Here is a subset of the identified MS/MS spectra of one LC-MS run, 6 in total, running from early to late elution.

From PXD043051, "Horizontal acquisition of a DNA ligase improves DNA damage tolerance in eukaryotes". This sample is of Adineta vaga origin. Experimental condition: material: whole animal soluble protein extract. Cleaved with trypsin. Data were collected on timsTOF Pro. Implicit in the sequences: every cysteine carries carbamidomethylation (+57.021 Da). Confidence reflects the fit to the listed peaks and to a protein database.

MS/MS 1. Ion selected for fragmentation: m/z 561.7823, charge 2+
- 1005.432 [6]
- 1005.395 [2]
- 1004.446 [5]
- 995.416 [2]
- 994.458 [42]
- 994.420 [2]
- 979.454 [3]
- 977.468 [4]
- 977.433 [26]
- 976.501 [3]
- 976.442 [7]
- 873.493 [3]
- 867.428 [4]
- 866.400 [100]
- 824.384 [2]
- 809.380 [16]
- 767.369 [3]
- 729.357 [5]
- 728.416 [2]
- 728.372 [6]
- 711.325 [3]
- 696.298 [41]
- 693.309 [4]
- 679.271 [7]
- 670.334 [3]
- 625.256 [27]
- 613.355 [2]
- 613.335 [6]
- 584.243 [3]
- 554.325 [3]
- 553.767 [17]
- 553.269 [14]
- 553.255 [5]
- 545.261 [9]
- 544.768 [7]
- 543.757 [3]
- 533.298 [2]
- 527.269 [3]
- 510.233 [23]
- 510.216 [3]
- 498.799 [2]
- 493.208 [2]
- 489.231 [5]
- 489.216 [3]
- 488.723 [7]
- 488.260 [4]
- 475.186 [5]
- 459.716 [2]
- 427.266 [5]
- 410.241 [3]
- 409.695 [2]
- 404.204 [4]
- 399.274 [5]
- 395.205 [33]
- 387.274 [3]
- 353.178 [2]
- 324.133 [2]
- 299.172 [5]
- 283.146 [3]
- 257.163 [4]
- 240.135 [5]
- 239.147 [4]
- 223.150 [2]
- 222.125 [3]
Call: KQGLADDGYR
Match confidence: very high, 99%
Modifications: none
Calculated monoisotopic mass: 1121.5465 Da
Measured neutral mass: 1121.550 Da
Annotation:
- 1005.432 [6] <?>
- 1005.395 [2] <?>
- 1004.446 [5] <?>
- 995.416 [2] <?>
- 994.458 [42] <y9+>
- 994.420 [2] <?>
- 979.454 [3] <?>
- 977.468 [4] <?>
- 977.433 [26] <y9-NH3+>
- 976.501 [3] <?>
- 976.442 [7] <y9-H2O+>
- 873.493 [3] <?>
- 867.428 [4] <?>
- 866.400 [100] <y8+>
- 824.384 [2] <?>
- 809.380 [16] <y7+>
- 767.369 [3] <b8-H2O+>
- 729.357 [5] <?>
- 728.416 [2] <?>
- 728.372 [6] <?>
- 711.325 [3] <b7-NH3+>
- 696.298 [41] <y6+>
- 693.309 [4] <?>
- 679.271 [7] <y6-NH3+>
- 670.334 [3] <?>
- 625.256 [27] <y5+>
- 613.355 [2] <?>
- 613.335 [6] <b6+>
- 584.243 [3] <?>
- 554.325 [3] <?>
- 553.767 [17] <prec-NH3++ isotope>
- 553.269 [14] <prec-NH3++>
- 553.255 [5] <?>
- 545.261 [9] <?>
- 544.768 [7] <?>
- 543.757 [3] <?>
- 533.298 [2] <?>
- 527.269 [3] <?>
- 510.233 [23] <y4+>
- 510.216 [3] <?>
- 498.799 [2] <?>
- 493.208 [2] <y4-NH3+>
- 489.231 [5] <?>
- 489.216 [3] <y9-NH3++>
- 488.723 [7] <y9-H2O++>
- 488.260 [4] <?>
- 475.186 [5] <?>
- 459.716 [2] <?>
- 427.266 [5] <b4+>
- 410.241 [3] <b4-NH3+>
- 409.695 [2] <?>
- 404.204 [4] <?>
- 399.274 [5] <a4+>
- 395.205 [33] <y3+>
- 387.274 [3] <?>
- 353.178 [2] <?>
- 324.133 [2] <?>
- 299.172 [5] <internal-QGL>
- 283.146 [3] <?>
- 257.163 [4] <b2+>
- 240.135 [5] <b2-NH3+>
- 239.147 [4] <b2-H2O+>
- 223.150 [2] <?>
- 222.125 [3] <?>

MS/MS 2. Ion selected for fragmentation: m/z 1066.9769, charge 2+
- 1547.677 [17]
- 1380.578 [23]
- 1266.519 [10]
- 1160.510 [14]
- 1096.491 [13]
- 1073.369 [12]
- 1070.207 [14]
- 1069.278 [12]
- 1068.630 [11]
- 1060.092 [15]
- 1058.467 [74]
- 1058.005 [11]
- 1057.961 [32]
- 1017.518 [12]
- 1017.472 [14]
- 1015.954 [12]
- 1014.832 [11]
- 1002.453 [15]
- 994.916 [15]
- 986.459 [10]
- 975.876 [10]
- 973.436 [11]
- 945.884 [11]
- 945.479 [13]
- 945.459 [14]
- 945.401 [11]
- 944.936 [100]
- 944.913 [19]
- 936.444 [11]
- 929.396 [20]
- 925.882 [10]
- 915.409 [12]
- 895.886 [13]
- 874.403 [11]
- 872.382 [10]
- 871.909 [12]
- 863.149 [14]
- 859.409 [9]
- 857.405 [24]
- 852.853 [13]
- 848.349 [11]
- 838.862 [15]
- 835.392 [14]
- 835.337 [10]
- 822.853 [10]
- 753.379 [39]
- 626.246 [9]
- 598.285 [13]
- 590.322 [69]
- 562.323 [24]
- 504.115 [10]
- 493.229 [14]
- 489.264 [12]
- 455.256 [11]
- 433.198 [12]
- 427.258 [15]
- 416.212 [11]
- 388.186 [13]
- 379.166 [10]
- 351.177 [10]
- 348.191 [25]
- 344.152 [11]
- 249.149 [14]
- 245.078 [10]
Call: EDFPNRVDEYDYSNLEK
Match confidence: high, 90%
Modifications: none
Calculated monoisotopic mass: 2131.9334 Da
Protein match: Succinate dehydrogenase [ubiquinone] flavoprotein subunit, mitochondrial (XAT740_LOCUS10150, A0A814CG33)
Protein positions: 594-610
Measured neutral mass: 2131.939 Da
Annotation:
- 1547.677 [17] <?>
- 1380.578 [23] <b11+>
- 1266.519 [10] <?>
- 1160.510 [14] <y9+>
- 1096.491 [13] <?>
- 1073.369 [12] <?>
- 1070.207 [14] <?>
- 1069.278 [12] <?>
- 1068.630 [11] <?>
- 1060.092 [15] <?>
- 1058.467 [74] <prec-NH3++>
- 1058.005 [11] <?>
- 1057.961 [32] <prec-H2O++>
- 1017.518 [12] <?>
- 1017.472 [14] <?>
- 1015.954 [12] <?>
- 1014.832 [11] <?>
- 1002.453 [15] <y16++>
- 994.916 [15] <?>
- 986.459 [10] <?>
- 975.876 [10] <?>
- 973.436 [11] <b8+>
- 945.884 [11] <?>
- 945.479 [13] <?>
- 945.459 [14] <?>
- 945.401 [11] <?>
- 944.936 [100] <y15++>
- 944.913 [19] <?>
- 936.444 [11] <y15-NH3++>
- 929.396 [20] <b15++>
- 925.882 [10] <?>
- 915.409 [12] <?>
- 895.886 [13] <?>
- 874.403 [11] <?>
- 872.382 [10] <?>
- 871.909 [12] <?>
- 863.149 [14] <?>
- 859.409 [9] <?>
- 857.405 [24] <?>
- 852.853 [13] <?>
- 848.349 [11] <?>
- 838.862 [15] <?>
- 835.392 [14] <?>
- 835.337 [10] <?>
- 822.853 [10] <?>
- 753.379 [39] <y6+>
- 626.246 [9] <?>
- 598.285 [13] <?>
- 590.322 [69] <y5+>
- 562.323 [24] <?>
- 504.115 [10] <?>
- 493.229 [14] <?>
- 489.264 [12] <?>
- 455.256 [11] <?>
- 433.198 [12] <?>
- 427.258 [15] <?>
- 416.212 [11] <?>
- 388.186 [13] <?>
- 379.166 [10] <?>
- 351.177 [10] <?>
- 348.191 [25] <?>
- 344.152 [11] <?>
- 249.149 [14] <?>
- 245.078 [10] <b2+>

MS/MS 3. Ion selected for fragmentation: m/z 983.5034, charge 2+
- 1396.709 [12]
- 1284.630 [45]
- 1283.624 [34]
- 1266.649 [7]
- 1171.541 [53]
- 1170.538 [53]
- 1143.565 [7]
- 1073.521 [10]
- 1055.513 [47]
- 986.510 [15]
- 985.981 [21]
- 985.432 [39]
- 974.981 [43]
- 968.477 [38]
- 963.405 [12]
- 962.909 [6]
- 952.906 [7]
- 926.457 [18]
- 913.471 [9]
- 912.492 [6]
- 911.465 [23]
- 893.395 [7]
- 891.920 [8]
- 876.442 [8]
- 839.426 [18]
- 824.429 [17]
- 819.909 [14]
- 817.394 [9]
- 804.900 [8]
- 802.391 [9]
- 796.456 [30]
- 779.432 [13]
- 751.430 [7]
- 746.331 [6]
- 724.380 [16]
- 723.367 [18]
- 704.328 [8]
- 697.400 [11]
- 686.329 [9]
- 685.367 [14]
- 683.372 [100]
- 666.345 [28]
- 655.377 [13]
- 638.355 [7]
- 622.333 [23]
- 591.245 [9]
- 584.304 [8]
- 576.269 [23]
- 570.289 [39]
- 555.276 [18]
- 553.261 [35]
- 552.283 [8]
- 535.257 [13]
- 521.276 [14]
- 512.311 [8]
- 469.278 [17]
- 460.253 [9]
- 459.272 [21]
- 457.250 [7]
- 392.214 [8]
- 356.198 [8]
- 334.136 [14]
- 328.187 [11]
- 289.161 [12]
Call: VDIAGNIIDSGSTTYGINR
Match confidence: very high, 99%
Modifications: none
Calculated monoisotopic mass: 1964.9803 Da
Measured neutral mass: 1964.992 Da
Annotation:
- 1396.709 [12] <y13+>
- 1284.630 [45] <y12+ isotope>
- 1283.624 [34] <y12+>
- 1266.649 [7] <?>
- 1171.541 [53] <y11+ isotope>
- 1170.538 [53] <y11+>
- 1143.565 [7] <?>
- 1073.521 [10] <?>
- 1055.513 [47] <y10+>
- 986.510 [15] <?>
- 985.981 [21] <?>
- 985.432 [39] <?>
- 974.981 [43] <prec-NH3++>
- 968.477 [38] <y9+>
- 963.405 [12] <?>
- 962.909 [6] <?>
- 952.906 [7] <?>
- 926.457 [18] <?>
- 913.471 [9] <?>
- 912.492 [6] <?>
- 911.465 [23] <y8+>
- 893.395 [7] <?>
- 891.920 [8] <?>
- 876.442 [8] <y17++>
- 839.426 [18] <?>
- 824.429 [17] <y7+>
- 819.909 [14] <y16++>
- 817.394 [9] <?>
- 804.900 [8] <?>
- 802.391 [9] <?>
- 796.456 [30] <b8+>
- 779.432 [13] <b8-NH3+>
- 751.430 [7] <?>
- 746.331 [6] <?>
- 724.380 [16] <?>
- 723.367 [18] <?>
- 704.328 [8] <?>
- 697.400 [11] <?>
- 686.329 [9] <?>
- 685.367 [14] <?>
- 683.372 [100] <b7+>
- 666.345 [28] <b7-NH3+>
- 655.377 [13] <a7+>
- 638.355 [7] <?>
- 622.333 [23] <y5+>
- 591.245 [9] <?>
- 584.304 [8] <?>
- 576.269 [23] <?>
- 570.289 [39] <b6+>
- 555.276 [18] <?>
- 553.261 [35] <b6-NH3+>
- 552.283 [8] <b6-H2O+>
- 535.257 [13] <?>
- 521.276 [14] <?>
- 512.311 [8] <?>
- 469.278 [17] <?>
- 460.253 [9] <?>
- 459.272 [21] <y4+>
- 457.250 [7] <?>
- 392.214 [8] <?>
- 356.198 [8] <?>
- 334.136 [14] <?>
- 328.187 [11] <b3+>
- 289.161 [12] <y2+>

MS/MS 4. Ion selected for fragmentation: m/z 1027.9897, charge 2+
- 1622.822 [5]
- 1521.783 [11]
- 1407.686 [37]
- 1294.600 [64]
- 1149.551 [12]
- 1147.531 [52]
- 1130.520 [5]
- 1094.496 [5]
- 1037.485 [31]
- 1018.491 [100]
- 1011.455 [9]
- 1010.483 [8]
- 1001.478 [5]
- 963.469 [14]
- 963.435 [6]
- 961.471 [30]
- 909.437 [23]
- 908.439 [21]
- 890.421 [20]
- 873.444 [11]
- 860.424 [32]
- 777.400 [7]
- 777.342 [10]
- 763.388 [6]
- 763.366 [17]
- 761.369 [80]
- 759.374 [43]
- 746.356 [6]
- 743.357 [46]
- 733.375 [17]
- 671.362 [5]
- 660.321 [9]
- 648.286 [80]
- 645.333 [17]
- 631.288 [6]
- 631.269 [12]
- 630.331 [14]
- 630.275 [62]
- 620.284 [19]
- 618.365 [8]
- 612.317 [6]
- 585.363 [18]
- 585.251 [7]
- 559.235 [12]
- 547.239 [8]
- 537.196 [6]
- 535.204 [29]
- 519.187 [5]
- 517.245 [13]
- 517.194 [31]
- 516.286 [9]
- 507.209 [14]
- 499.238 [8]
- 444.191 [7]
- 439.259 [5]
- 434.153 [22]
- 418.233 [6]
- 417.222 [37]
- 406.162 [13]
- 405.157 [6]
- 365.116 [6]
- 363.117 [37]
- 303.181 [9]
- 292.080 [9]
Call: MCAATLLFEGTTNEVNQR
Match confidence: very high, 99%
Modifications: only the fixed ones
Calculated monoisotopic mass: 2053.9561 Da
Measured neutral mass: 2053.965 Da
Annotation:
- 1622.822 [5] <?>
- 1521.783 [11] <?>
- 1407.686 [37] <y12+>
- 1294.600 [64] <y11+>
- 1149.551 [12] <?>
- 1147.531 [52] <y10+>
- 1130.520 [5] <y10-NH3+>
- 1094.496 [5] <b10+>
- 1037.485 [31] <b9+>
- 1018.491 [100] <y9+>
- 1011.455 [9] <?>
- 1010.483 [8] <?>
- 1001.478 [5] <y9-NH3+>
- 963.469 [14] <?>
- 963.435 [6] <?>
- 961.471 [30] <y8+>
- 909.437 [23] <b8+ isotope>
- 908.439 [21] <b8+>
- 890.421 [20] <b8-H2O+>
- 873.444 [11] <y16-H2O++>
- 860.424 [32] <y7+>
- 777.400 [7] <?>
- 777.342 [10] <?>
- 763.388 [6] <?>
- 763.366 [17] <?>
- 761.369 [80] <b7+>
- 759.374 [43] <y6+>
- 746.356 [6] <?>
- 743.357 [46] <b7-H2O+>
- 733.375 [17] <a7+>
- 671.362 [5] <?>
- 660.321 [9] <?>
- 648.286 [80] <b6+>
- 645.333 [17] <y5+>
- 631.288 [6] <?>
- 631.269 [12] <?>
- 630.331 [14] <?>
- 630.275 [62] <b6-H2O+>
- 620.284 [19] <?>
- 618.365 [8] <?>
- 612.317 [6] <?>
- 585.363 [18] <?>
- 585.251 [7] <?>
- 559.235 [12] <?>
- 547.239 [8] <?>
- 537.196 [6] <?>
- 535.204 [29] <b5+>
- 519.187 [5] <?>
- 517.245 [13] <?>
- 517.194 [31] <b5-H2O+>
- 516.286 [9] <y4+>
- 507.209 [14] <a5+>
- 499.238 [8] <?>
- 444.191 [7] <?>
- 439.259 [5] <?>
- 434.153 [22] <b4+>
- 418.233 [6] <?>
- 417.222 [37] <y3+>
- 406.162 [13] <?>
- 405.157 [6] <?>
- 365.116 [6] <?>
- 363.117 [37] <b3+>
- 303.181 [9] <y2+>
- 292.080 [9] <b2+>

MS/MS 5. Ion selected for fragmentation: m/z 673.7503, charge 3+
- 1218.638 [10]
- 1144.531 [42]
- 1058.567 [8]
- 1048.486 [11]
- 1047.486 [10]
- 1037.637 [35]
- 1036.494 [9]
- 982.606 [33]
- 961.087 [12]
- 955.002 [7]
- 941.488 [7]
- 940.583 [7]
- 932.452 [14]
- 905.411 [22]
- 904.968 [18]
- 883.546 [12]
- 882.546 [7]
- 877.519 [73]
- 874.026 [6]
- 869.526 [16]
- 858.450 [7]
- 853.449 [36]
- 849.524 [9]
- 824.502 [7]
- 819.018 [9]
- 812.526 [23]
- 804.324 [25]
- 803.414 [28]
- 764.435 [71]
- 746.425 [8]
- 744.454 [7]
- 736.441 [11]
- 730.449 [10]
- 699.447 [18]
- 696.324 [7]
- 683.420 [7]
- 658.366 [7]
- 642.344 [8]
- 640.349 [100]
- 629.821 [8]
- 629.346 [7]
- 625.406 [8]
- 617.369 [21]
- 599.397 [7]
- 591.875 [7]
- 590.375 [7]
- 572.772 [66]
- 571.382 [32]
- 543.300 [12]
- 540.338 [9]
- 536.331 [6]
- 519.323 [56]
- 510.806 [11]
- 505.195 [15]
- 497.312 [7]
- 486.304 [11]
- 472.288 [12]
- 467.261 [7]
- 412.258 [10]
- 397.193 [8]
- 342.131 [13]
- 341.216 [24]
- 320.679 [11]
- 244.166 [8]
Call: VGVQLKPFLPQLQPTLLK
Match confidence: very high, 99%
Modifications: none
Calculated monoisotopic mass: 2018.2292 Da
Measured neutral mass: 2018.229 Da
Annotation:
- 1218.638 [10] <?>
- 1144.531 [42] <?>
- 1058.567 [8] <?>
- 1048.486 [11] <?>
- 1047.486 [10] <?>
- 1037.637 [35] <y9+>
- 1036.494 [9] <?>
- 982.606 [33] <b9+>
- 961.087 [12] <?>
- 955.002 [7] <?>
- 941.488 [7] <?>
- 940.583 [7] <y8+>
- 932.452 [14] <?>
- 905.411 [22] <?>
- 904.968 [18] <?>
- 883.546 [12] <?>
- 882.546 [7] <y15++>
- 877.519 [73] <?>
- 874.026 [6] <y15-NH3++>
- 869.526 [16] <b8+>
- 858.450 [7] <?>
- 853.449 [36] <?>
- 849.524 [9] <?>
- 824.502 [7] <?>
- 819.018 [9] <?>
- 812.526 [23] <y7+>
- 804.324 [25] <?>
- 803.414 [28] <?>
- 764.435 [71] <?>
- 746.425 [8] <?>
- 744.454 [7] <?>
- 736.441 [11] <?>
- 730.449 [10] <?>
- 699.447 [18] <y6+>
- 696.324 [7] <?>
- 683.420 [7] <?>
- 658.366 [7] <?>
- 642.344 [8] <?>
- 640.349 [100] <?>
- 629.821 [8] <?>
- 629.346 [7] <?>
- 625.406 [8] <b6+>
- 617.369 [21] <?>
- 599.397 [7] <?>
- 591.875 [7] <?>
- 590.375 [7] <?>
- 572.772 [66] <?>
- 571.382 [32] <y5+>
- 543.300 [12] <?>
- 540.338 [9] <b10++>
- 536.331 [6] <?>
- 519.323 [56] <y9++>
- 510.806 [11] <y9-NH3++>
- 505.195 [15] <?>
- 497.312 [7] <b5+>
- 486.304 [11] <?>
- 472.288 [12] <?>
- 467.261 [7] <internal-PQLQ>
- 412.258 [10] <?>
- 397.193 [8] <?>
- 342.131 [13] <?>
- 341.216 [24] <y6-H2O++>
- 320.679 [11] <?>
- 244.166 [8] <?>
Probable co-eluting peptide: FKVELFLPDEYPMAPPK, 3+, precursor 674.35. Ions: y2+ 244.166, y4+ 412.258, y5+ 543.300, b5+ 617.369, y6+ 640.349, b6+ 764.435, y7+ 803.414, b7+ 877.519, y8+ 932.452, y9+ 1047.486, y10+ 1144.531, b10+ 1218.638

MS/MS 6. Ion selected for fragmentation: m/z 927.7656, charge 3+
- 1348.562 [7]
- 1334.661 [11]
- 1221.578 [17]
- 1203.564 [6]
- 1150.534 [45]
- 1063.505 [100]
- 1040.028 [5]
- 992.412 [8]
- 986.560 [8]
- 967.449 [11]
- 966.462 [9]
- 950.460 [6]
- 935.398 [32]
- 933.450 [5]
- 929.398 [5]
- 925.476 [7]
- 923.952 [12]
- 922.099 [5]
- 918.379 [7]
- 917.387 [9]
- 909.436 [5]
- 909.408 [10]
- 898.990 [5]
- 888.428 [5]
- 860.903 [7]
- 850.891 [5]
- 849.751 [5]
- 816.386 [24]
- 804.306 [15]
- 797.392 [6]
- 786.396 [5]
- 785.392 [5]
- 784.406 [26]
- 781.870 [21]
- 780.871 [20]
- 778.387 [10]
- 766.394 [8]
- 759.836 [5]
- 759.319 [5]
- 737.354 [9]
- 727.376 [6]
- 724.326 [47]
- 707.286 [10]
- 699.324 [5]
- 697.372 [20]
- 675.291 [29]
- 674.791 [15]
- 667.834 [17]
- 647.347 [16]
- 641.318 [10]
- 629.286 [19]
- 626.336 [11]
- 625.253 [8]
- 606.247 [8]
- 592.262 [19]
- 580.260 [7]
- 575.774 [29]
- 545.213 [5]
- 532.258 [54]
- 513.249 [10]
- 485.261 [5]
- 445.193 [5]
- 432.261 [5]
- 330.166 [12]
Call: TIDDFDDIGPCVVLASPGMMQSGLSR
Match confidence: very high, 99%
Modifications: only the fixed ones
Calculated monoisotopic mass: 2780.2819 Da
Measured neutral mass: 2780.275 Da
Annotation:
- 1348.562 [7] <b12+>
- 1334.661 [11] <y13+>
- 1221.578 [17] <y12+>
- 1203.564 [6] <y12-H2O+>
- 1150.534 [45] <y11+>
- 1063.505 [100] <y10+>
- 1040.028 [5] <?>
- 992.412 [8] <b9+>
- 986.560 [8] <?>
- 967.449 [11] <?>
- 966.462 [9] <y9+>
- 950.460 [6] <?>
- 935.398 [32] <b8+>
- 933.450 [5] <?>
- 929.398 [5] <?>
- 925.476 [7] <?>
- 923.952 [12] <y18++>
- 922.099 [5] <prec-NH3+++>
- 918.379 [7] <?>
- 917.387 [9] <b8-H2O+>
- 909.436 [5] <y8+>
- 909.408 [10] <?>
- 898.990 [5] <?>
- 888.428 [5] <?>
- 860.903 [7] <?>
- 850.891 [5] <?>
- 849.751 [5] <?>
- 816.386 [24] <?>
- 804.306 [15] <b7-H2O+>
- 797.392 [6] <?>
- 786.396 [5] <?>
- 785.392 [5] <?>
- 784.406 [26] <?>
- 781.870 [21] <?>
- 780.871 [20] <?>
- 778.387 [10] <y7+>
- 766.394 [8] <?>
- 759.836 [5] <?>
- 759.319 [5] <?>
- 737.354 [9] <?>
- 727.376 [6] <?>
- 724.326 [47] <?>
- 707.286 [10] <b6+>
- 699.324 [5] <?>
- 697.372 [20] <?>
- 675.291 [29] <?>
- 674.791 [15] <?>
- 667.834 [17] <y13++>
- 647.347 [16] <y6+>
- 641.318 [10] <?>
- 629.286 [19] <?>
- 626.336 [11] <?>
- 625.253 [8] <?>
- 606.247 [8] <?>
- 592.262 [19] <b5+>
- 580.260 [7] <?>
- 575.774 [29] <y11++>
- 545.213 [5] <?>
- 532.258 [54] <y10++>
- 513.249 [10] <?>
- 485.261 [5] <?>
- 445.193 [5] <b4+>
- 432.261 [5] <y4+>
- 330.166 [12] <b3+>